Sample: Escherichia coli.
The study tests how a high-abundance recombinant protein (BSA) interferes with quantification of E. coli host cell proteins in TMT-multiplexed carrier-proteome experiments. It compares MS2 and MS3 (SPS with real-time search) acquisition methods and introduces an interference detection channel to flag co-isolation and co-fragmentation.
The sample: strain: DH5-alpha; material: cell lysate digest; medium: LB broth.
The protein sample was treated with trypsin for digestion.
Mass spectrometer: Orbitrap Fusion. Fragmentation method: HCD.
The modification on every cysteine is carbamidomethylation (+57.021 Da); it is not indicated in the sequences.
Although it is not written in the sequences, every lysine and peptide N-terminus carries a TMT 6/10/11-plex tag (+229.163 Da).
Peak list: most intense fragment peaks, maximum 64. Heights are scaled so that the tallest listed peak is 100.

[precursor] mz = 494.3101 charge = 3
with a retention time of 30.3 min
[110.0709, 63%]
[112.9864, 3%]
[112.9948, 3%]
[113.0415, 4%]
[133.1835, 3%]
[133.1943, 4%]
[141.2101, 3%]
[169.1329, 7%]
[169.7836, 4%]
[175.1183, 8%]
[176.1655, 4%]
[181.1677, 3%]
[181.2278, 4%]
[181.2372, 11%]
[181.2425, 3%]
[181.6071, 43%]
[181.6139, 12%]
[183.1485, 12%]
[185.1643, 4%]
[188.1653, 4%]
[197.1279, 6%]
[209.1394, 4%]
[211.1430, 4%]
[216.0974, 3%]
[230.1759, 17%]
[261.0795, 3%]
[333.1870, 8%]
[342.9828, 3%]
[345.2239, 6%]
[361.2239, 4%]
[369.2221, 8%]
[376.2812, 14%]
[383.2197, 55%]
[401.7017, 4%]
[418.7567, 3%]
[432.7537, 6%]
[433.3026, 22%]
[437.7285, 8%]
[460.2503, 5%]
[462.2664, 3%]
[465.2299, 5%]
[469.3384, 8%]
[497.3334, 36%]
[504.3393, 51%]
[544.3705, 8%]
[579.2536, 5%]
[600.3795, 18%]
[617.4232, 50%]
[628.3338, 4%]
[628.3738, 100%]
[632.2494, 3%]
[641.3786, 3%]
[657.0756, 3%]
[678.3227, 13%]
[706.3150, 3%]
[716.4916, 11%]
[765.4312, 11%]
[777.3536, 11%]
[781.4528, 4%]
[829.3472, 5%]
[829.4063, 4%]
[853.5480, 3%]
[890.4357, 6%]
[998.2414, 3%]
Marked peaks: 376.2812 y1 | 433.3026 y2 | 504.3393 y3 | 617.4232 y4 | 716.4916 y5 | 853.5480 y6 | 497.3334 b3 | 628.3738 b4 | 765.4312 b5 | 383.2197 b5²⁺ | 432.7537 b6²⁺ | 469.3384 a3 | 600.3795 a4 | 110.0709 imm H
Sequence: GPLMHVIAGK (high, 99%)
Molecular formula: C62[13C]8H119N15[15N]2O15S
Error: +5.6 ppm
Intensity explained: 59%
Bonds covered: 7 of 9
Measured neutral mass: 1479.908 Da
Termini: one end was not made by the enzyme